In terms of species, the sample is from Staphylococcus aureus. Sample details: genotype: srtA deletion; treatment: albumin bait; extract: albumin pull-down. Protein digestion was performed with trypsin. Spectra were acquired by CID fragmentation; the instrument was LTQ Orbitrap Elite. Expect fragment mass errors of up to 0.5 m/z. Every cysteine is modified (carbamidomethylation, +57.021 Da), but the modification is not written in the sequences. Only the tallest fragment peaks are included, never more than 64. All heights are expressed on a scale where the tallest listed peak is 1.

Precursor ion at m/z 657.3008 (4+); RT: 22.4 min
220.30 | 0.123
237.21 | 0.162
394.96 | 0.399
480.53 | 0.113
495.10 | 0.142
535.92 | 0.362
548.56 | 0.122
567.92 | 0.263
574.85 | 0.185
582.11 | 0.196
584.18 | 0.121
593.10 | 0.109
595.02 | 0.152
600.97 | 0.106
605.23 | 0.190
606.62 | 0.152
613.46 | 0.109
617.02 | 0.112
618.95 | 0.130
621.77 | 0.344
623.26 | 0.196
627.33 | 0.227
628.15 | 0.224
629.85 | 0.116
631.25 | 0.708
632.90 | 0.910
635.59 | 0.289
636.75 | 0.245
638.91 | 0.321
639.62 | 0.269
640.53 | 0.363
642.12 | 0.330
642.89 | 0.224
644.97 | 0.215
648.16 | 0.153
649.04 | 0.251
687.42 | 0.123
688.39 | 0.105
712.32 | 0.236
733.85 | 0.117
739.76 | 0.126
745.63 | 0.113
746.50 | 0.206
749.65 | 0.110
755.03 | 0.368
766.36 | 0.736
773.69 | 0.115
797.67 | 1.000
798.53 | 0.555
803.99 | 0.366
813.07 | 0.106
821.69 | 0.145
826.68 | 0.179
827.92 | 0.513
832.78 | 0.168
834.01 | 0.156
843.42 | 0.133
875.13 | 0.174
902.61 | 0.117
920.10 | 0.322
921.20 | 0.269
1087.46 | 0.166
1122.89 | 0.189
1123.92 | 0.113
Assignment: VHKECCHGDLLECAD(+14.02)DRADLAK (confidence 0.25); alternatively VHKECCHGDLLECADDRAD(+14.02)LAK (confidence 0.20); alternatively VHKECCHGDLLE(+14.02)CADDRADLAK (confidence 0.15); alternatively VHKECCHGDLLECADDR(+14.02)ADLAK (confidence 0.10)
Same sequence; the site is what is uncertain.
Observed mass: 2625.174 Da
Explained peaks (first sequence):
220.30 | 0.123 [none]
237.21 | 0.162 [b2]
394.96 | 0.399 [y7^2]
480.53 | 0.113 [none]
495.10 | 0.142 [none]
535.92 | 0.362 [none]
548.56 | 0.122 [none]
567.92 | 0.263 [none]
574.85 | 0.185 [y10^2]
582.11 | 0.196 [none]
584.18 | 0.121 [none]
593.10 | 0.109 [none]
595.02 | 0.152 [none]
600.97 | 0.106 [none]
605.23 | 0.190 [y16^3]
606.62 | 0.152 [none]
613.46 | 0.109 [none]
617.02 | 0.112 [none]
618.95 | 0.130 [b10^2]
621.77 | 0.344 [none]
623.26 | 0.196 [none]
627.33 | 0.227 [none]
628.15 | 0.224 [none]
629.85 | 0.116 [none]
631.25 | 0.708 [none]
632.90 | 0.910 [none]
635.59 | 0.289 [none]
636.75 | 0.245 [none]
638.91 | 0.321 [none]
639.62 | 0.269 [y11^2]
640.53 | 0.363 [none]
642.12 | 0.330 [none]
642.89 | 0.224 [none]
644.97 | 0.215 [none]
648.16 | 0.153 [none]
649.04 | 0.251 [none]
687.42 | 0.123 [none]
688.39 | 0.105 [none]
712.32 | 0.236 [none]
733.85 | 0.117 [none]
739.76 | 0.126 [b12^2]
745.63 | 0.113 [none]
746.50 | 0.206 [none]
749.65 | 0.110 [none]
755.03 | 0.368 [y19^3]
766.36 | 0.736 [b19^3]
773.69 | 0.115 [none]
797.67 | 1.000 [y20^3]
798.53 | 0.555 [none]
803.99 | 0.366 [b20^3]
813.07 | 0.106 [none]
821.69 | 0.145 [none]
826.68 | 0.179 [none]
827.92 | 0.513 [none]
832.78 | 0.168 [none]
834.01 | 0.156 [none]
843.42 | 0.133 [none]
875.13 | 0.174 [none]
902.61 | 0.117 [none]
920.10 | 0.322 [b15^2]
921.20 | 0.269 [none]
1087.46 | 0.166 [none]
1122.89 | 0.189 [none]
1123.92 | 0.113 [none]